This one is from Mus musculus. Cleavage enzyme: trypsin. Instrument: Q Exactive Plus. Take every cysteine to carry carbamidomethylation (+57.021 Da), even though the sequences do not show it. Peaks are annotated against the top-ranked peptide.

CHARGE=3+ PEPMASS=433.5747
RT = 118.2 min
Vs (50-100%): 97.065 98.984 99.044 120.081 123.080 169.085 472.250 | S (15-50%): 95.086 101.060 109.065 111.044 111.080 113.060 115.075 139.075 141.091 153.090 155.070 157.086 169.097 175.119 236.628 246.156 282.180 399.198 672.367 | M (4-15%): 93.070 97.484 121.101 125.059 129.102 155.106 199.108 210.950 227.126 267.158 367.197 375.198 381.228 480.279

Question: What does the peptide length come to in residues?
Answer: Peptide length = 12 residues.

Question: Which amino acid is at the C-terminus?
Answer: R (arginine).

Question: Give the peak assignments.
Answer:
  175.119 y1 +R
  246.156 y2 +A
  375.198 y3 +E
  472.250 y4 +P
  236.628 y4++
  672.367 y6 +SL
  199.108 b2 +PT
  367.197 b4 +PA
  480.279 b5 +L
  282.180 int(PAL)
  120.081 immonium F

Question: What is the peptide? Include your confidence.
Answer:
  PTPALFSLPEAR (0.99)

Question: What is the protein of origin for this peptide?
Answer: THO complex subunit 1 (Thoc1, Q8R3N6), residues 3 to 14.

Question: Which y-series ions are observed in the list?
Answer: y1, y2, y3, y4 and y6.

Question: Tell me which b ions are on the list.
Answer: b2, b4 and b5.